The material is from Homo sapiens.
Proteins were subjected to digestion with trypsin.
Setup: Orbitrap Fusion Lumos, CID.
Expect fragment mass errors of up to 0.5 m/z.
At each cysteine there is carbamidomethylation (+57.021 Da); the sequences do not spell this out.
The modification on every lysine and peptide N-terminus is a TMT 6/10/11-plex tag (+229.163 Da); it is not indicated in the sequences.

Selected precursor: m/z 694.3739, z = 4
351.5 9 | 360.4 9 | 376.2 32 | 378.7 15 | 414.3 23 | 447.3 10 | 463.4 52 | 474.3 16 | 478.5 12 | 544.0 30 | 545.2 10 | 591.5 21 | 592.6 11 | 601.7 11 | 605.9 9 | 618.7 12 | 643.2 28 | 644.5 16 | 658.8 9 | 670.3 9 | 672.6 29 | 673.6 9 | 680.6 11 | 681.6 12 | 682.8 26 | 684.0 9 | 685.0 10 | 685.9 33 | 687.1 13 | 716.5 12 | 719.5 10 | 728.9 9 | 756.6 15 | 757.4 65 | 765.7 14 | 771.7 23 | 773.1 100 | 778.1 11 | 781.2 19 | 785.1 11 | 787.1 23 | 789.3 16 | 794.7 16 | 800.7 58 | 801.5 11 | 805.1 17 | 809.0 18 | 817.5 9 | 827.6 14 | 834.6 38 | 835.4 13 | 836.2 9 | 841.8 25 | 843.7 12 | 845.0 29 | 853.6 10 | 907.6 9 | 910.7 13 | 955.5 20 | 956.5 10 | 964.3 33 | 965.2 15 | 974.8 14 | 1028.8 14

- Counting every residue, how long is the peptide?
  Peptide length = 20 residues.

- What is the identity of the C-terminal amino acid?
  The residue is lysine (K).

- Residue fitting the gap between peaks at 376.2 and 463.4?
  Observed 87.2, residue mass 87.0, matched to serine (S).

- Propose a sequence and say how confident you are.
  DALNLAQMQEQTLQLEQQSK (0.99)

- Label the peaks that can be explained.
  463.4	y(2)
834.6	b(13)-H2O^2
964.3	b(15)^2
376.2	y(1)
544.0	b(8)^2
845.0	y(12)^2
672.6	b(10)^2
787.1	b(12)^2
591.5	y(3)
955.5	b(7)
781.2	y(11)^2
756.6	b(5)
974.8	y(14)^2
1028.8	b(16)^2
827.6	b(6)
910.7	y(13)^2
843.7	b(13)^2
716.5	y(10)^2
719.5	y(4)
956.5	b(7) iso1
907.6	b(14)^2